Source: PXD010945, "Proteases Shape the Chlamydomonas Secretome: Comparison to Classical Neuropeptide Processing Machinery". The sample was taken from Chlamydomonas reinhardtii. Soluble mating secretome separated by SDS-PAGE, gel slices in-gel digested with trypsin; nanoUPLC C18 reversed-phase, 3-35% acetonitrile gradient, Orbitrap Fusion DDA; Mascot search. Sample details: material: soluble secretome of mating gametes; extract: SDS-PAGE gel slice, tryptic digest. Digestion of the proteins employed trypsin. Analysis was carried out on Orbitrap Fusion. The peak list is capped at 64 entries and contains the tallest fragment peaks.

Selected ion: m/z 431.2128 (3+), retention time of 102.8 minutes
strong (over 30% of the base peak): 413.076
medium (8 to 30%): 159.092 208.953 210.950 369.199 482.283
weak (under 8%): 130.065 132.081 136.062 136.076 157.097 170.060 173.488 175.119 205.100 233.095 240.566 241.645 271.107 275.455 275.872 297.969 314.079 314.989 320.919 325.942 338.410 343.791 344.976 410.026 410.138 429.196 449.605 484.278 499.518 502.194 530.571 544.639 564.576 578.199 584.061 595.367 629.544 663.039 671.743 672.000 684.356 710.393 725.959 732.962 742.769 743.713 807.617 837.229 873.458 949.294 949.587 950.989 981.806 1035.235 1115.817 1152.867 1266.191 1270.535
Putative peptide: WTMYDILGHR 99%
Chemical formula: C59H86N16O15S; Calculated mass: 1290.6179 Da; Error: -1.0 ppm; Explained intensity: 25%; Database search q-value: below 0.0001; Organism: Chlamydomonas reinhardtii; Observed mass: 1290.617 Da; Order not shown by the fragments: W1-M3, G8-H9
Fragment assignments: 175.119 y1 | 369.199 y3 | 482.283 y4 | 241.645 y4^2 | 595.367 y5 | 710.393 y6 | 873.458 y7 | 410.138 internal-MYD | 136.076 imm Y | 159.092 imm W